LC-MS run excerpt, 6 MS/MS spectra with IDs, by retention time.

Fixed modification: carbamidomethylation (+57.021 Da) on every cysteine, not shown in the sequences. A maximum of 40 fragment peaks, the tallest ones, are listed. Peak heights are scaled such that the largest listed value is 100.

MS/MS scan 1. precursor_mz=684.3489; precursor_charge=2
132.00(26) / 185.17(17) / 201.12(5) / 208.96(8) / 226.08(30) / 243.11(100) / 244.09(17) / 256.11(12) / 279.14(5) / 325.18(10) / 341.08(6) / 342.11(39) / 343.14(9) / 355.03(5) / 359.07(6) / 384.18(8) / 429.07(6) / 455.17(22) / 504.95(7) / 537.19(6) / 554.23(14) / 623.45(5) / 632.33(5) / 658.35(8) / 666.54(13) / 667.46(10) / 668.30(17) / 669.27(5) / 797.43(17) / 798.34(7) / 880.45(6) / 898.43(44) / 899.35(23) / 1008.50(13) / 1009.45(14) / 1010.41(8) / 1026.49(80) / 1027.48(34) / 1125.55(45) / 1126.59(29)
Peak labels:
185.17 y1
256.11 y2
384.18 y3
455.17 y4
668.30 y6
797.43 y7
898.43 y8
1026.49 y9
1125.55 y10
243.11 b2
342.11 b3
537.19 y5-NH3
880.45 y8-H2O
1008.50 y9-H2O
1009.45 y9-NH3
504.95 y9-H2O^2
226.08 b2-NH3
325.18 b3-NH3
554.23 b5-NH3 or y5
669.27 y6 isotope
798.34 y7 isotope
899.35 y8 isotope
1010.41 y9-NH3 isotope
1027.48 y9 isotope
1126.59 y10 isotope
Best candidate: NQVQTENVAQAR[+10.0083] - 99%
Elemental formula: C48[13C]6H92N16[15N]4O21 | Intensity explained: 82% | Protein match: Nucleoporin NUP57 (NUP57, P48837)

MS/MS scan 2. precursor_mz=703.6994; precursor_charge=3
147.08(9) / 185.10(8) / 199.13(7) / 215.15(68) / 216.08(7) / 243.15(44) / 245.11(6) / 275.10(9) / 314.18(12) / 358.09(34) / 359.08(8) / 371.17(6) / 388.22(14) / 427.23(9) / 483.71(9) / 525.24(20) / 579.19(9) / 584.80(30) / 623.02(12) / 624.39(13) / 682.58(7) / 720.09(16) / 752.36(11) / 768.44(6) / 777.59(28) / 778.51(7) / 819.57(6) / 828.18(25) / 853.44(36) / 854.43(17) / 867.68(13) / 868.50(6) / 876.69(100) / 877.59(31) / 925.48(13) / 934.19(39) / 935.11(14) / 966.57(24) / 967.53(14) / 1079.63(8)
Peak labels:
147.08 y1
275.10 y2
388.22 y3
525.24 y4
624.39 y5
752.36 y6
853.44 y7
966.57 y8
483.71 y8^2
1079.63 y9
720.09 y13^2
777.59 y14^2
828.18 y15^2
876.69 y16^2
584.80 y16^3
934.19 y17^2
623.02 y17^3
243.15 b2
358.09 b3
371.17 y3-NH3
682.58 y12-H2O^2
768.44 y14-H2O^2
867.68 y16-H2O^2
215.15 a2
427.23 a4 or y7^2
359.08 b3 isotope
854.43 y7 isotope
967.53 y8 isotope
Best candidate: LEDPTN[+0.9840]GQSSIITQVHLQK - 95%
Elemental formula: C90H149N25O33 | Intensity explained: 83% | Protein match: Transaminated amino acid decarboxylase (ARO10, Q06408)

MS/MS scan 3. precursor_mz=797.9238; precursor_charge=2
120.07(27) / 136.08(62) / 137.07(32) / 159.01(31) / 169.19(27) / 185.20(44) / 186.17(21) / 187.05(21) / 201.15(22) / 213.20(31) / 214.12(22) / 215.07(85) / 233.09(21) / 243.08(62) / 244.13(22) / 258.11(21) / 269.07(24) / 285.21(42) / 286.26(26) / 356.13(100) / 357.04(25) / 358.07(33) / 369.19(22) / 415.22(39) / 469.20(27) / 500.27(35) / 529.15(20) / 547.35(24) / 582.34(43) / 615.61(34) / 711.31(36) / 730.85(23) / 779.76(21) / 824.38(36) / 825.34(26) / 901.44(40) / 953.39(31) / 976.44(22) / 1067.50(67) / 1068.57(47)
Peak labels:
269.07 y2
356.13 y3
469.20 y4
582.34 y5
711.31 y6
824.38 y7
953.39 y8
1067.50 y9
243.08 b2
358.07 b3
415.22 b4
215.07 a2
357.04 y3 isotope
1068.57 y9 isotope
Best candidate: LEDGINELELISNK[+8.0142] - 99%
Elemental formula: C62[13C]6H115N15[15N]2O26 | Intensity explained: 47% | Protein match: Midasin (MDN1, Q12019)

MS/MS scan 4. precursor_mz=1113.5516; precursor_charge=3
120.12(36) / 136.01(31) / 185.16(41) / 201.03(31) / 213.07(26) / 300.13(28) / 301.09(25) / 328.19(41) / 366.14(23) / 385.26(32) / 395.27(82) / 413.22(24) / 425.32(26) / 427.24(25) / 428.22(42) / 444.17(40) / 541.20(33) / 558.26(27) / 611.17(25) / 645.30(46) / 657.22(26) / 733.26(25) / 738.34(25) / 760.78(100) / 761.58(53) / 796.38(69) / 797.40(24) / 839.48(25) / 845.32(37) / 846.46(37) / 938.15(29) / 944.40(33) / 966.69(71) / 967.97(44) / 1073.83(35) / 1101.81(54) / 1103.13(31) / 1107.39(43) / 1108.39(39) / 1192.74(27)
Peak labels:
185.16 y1
395.27 y3
558.26 y4
645.30 y5
845.32 y7
1192.74 y10
733.26 y13^2
944.40 b8
1107.39 b9
611.17 b10^2
760.78 b13^2
796.38 b14^2
938.15 b17^2
1073.83 b20^2
120.12 imm(F)
136.01 imm(Y)
Best candidate: R[+10.0083]GTEDLDFYIGNEALVASQGPSYSLSYPIR[+10.0083] - 90%
Elemental formula: C136[13C]12H224N30[15N]8O49 | Intensity explained: 45% | Protein match: Actin-related protein 3 (ARP3, P47117)

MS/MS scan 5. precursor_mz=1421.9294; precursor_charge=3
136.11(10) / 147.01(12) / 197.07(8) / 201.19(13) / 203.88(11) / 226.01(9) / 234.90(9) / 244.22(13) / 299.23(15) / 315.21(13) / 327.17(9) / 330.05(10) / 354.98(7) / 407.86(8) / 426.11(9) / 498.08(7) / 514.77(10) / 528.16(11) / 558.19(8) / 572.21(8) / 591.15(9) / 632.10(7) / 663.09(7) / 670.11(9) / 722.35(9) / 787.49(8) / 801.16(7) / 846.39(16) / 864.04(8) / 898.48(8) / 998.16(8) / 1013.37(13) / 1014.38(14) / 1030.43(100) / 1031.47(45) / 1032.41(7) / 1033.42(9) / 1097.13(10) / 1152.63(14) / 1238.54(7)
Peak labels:
147.01 y1
244.22 y2
315.21 y3
558.19 y5
846.39 y8
1030.43 y10
327.17 b2
426.11 b3
898.48 b7
1013.37 b8
136.11 imm(Y)
1031.47 y10 isotope
Best candidate: YYVENNDDPDFIEYDTIYEDMGCEIQPSSSNNEAPK selected as M+2 - 85%
Elemental formula: C183H261N43O71S2 | Intensity explained: 50% | Protein match: General negative regulator of transcription subunit 5 (NOT5, Q12514)

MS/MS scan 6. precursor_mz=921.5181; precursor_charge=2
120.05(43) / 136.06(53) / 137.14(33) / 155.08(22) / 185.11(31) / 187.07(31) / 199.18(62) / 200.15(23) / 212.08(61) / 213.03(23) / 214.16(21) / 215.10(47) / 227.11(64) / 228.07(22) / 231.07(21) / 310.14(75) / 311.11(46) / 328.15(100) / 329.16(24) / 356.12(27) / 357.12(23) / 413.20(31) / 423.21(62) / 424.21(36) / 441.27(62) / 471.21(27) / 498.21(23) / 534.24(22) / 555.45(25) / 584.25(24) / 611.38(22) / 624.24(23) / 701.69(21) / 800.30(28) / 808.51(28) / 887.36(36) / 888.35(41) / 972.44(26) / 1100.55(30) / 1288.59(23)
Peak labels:
155.08 y1
212.08 y2
624.24 y6
972.44 y9
1100.55 y10
1288.59 y12
701.69 y13^2
808.51 y15^2
227.11 b2
328.15 b3
441.27 b4
611.38 b6
310.14 b3-H2O
423.21 b4-H2O
199.18 a2
413.20 a4
136.06 imm(Y)
Best candidate: IITLLGMQNYAEALVGK[+8.0142] - 99%
Elemental formula: C77[13C]6H140N18[15N]2O24S | Intensity explained: 53% | Protein match: ATP-dependent permease PDR12 (PDR12, Q02785)

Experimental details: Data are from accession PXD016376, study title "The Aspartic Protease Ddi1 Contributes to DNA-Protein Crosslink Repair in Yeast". Organism of origin: Saccharomyces cerevisiae. The study asks whether the conserved aspartic protease Ddi1 helps repair DNA-protein crosslinks in budding yeast. Chromatin from yeast lacking WSS1 and DDI1, complemented with either wild-type DDI1 or the protease-dead ddi1-D220A and treated with hydroxyurea, was compared by SILAC proteomics. Experimental condition: material: chromatin fraction. The protease here was trypsin. Fragmentation was carried out by HCD, with Orbitrap Fusion as the instrument. The fragment scans are low resolution (about ±0.5 m/z).